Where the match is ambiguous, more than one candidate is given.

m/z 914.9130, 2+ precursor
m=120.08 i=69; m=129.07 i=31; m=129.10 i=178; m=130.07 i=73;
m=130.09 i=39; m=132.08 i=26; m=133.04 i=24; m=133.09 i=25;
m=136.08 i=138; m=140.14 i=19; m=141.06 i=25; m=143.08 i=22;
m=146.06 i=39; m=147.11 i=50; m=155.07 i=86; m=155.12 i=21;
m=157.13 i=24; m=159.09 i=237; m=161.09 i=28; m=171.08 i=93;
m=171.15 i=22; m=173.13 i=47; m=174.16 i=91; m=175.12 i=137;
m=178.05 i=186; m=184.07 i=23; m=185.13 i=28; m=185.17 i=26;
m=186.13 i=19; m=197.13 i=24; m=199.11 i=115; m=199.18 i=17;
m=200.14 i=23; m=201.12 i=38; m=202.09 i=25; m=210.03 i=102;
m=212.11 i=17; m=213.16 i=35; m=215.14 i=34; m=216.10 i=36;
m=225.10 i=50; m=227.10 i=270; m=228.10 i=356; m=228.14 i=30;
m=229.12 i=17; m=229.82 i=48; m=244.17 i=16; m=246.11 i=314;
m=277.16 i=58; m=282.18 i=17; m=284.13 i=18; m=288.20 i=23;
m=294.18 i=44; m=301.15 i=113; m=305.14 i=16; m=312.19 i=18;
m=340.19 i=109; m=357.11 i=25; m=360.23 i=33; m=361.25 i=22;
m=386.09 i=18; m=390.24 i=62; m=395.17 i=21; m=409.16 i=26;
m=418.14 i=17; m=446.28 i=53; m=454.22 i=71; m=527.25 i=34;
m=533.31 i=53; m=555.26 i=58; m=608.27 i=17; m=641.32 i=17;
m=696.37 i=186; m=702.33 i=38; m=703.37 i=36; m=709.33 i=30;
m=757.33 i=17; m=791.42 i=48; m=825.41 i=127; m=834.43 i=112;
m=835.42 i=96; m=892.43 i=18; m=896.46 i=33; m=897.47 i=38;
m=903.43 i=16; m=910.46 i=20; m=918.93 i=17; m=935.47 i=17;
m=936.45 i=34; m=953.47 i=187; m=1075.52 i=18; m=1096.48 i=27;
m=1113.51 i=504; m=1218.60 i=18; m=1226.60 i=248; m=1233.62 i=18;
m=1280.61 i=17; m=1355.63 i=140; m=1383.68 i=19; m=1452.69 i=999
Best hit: TSGMPEIC(+57.02)QEYSGTLR, probability 0.99
Modifications: carbamidomethylation on C8
Chemical formula: C75H121N21O28S2
Theoretical neutral mass: 1827.8131 Da
Precursor error: -0.9 ppm
Explained intensity: 58%
Cleavages seen: 12 of 15
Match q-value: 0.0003
Organism: Homo sapiens
Measured neutral mass: 1827.811 Da
Residues the ladder does not order: T1-G3, G13-T14
Ions assigned:
- y12, 1452.69
- y9, 1113.51
- b3-H2O, 228.10
- b3, 246.11
- int PE, 227.10
- y10, 1226.60
- y8, 953.47
- y6, 696.37
- y11, 1355.63
- imm. Y, 136.08
- y1, 175.12
- y7, 825.41
- int PE-CO, 199.11
- int PEI, 340.19
- b2-H2O, 171.08
- y5, 533.31
- y4, 446.28
- y8-NH3, 936.45
- int TL, 215.14
- a2, 161.09
- y9-NH3, 1096.48
- int TL-H2O, 197.13
- imm. C(cam), 133.04
- y2, 288.20
- int PEIC(+57.02)QE, 757.33
- int C(+57.02)QE, 418.14
- y8-H2O, 935.47

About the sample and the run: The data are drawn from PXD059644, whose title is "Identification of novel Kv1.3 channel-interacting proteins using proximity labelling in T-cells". The biological material was derived from Homo sapiens. Conditions of this sample: strain: Jurkat clone E6-1; material: cells; medium: RPMI-1640 with 10% FBS. The digesting enzyme was trypsin. The experiment used Q Exactive as its mass spectrometer. These are deconvoluted peaks, so an ion of higher charge, the precursor included, can appear at its 1+ m/z.